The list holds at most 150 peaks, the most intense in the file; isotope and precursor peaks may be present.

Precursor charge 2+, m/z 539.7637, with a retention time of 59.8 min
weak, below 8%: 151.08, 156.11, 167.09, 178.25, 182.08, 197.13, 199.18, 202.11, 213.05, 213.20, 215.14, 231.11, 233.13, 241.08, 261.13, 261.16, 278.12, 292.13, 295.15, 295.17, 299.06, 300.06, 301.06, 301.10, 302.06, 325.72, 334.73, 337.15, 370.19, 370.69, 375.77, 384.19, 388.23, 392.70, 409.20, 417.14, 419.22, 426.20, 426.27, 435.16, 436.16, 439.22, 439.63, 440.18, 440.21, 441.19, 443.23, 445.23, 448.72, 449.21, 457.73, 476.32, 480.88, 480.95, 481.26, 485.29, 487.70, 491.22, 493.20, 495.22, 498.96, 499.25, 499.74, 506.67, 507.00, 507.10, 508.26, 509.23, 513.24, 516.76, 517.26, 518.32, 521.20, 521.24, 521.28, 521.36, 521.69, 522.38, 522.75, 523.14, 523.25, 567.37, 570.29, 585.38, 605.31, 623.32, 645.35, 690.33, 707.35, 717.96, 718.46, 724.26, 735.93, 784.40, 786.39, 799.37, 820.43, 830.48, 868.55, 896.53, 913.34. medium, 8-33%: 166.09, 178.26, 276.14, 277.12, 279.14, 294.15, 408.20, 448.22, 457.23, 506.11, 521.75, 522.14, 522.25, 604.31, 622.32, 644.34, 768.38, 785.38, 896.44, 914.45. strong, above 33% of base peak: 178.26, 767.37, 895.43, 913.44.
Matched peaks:
y1: 166.09
y2: 294.15
y4: 570.29
y5: 707.35
y6: 820.43
b4: 509.23
b5: 622.32
b6: 785.38
b7: 913.44
b7^2: 457.23
y2-18: 276.14
y2-17: 277.12
y3-17: 440.18
y5-17: 690.33
b2-18: 241.08
b4-18: 491.22
b5-18: 604.31
b6-18: 767.37
b6-18^2: 384.19
b7-18: 895.43
b7-18^2: 448.22
int(YQ): 292.13
y1+i: 167.09
y2-17+i: 278.12
y2+i: 295.15
y3-17+i: 441.19
b7-18^2+i: 448.72
b7^2+i: 457.73
b5-18+i: 605.31
b5+i: 623.32
b6-18+i: 768.38
b6+i: 786.39
b7-18+i: 896.44
b7+i: 914.45
Proposed sequence: EEIHIYQF
Probability: 0.99
Mods: none
Chemical formula: C51H71N11O15
Precursor error: -0.2 ppm
Matched intensity: 55%
Backbone bonds with an ion: 6 of 7
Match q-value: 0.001
Observed mass: 1077.513 Da

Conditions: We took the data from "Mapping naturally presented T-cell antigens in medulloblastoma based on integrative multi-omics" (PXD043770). Source species: Homo sapiens. Recorded for this sample: material: brain tumor tissue; clinical group: medulloblastoma; extract: HLA class I immunoprecipitation (W6/32). Data were acquired on peptides that had not been treated with a protease. The measurements used Orbitrap Fusion Lumos as the mass spectrometer and CID for fragmentation.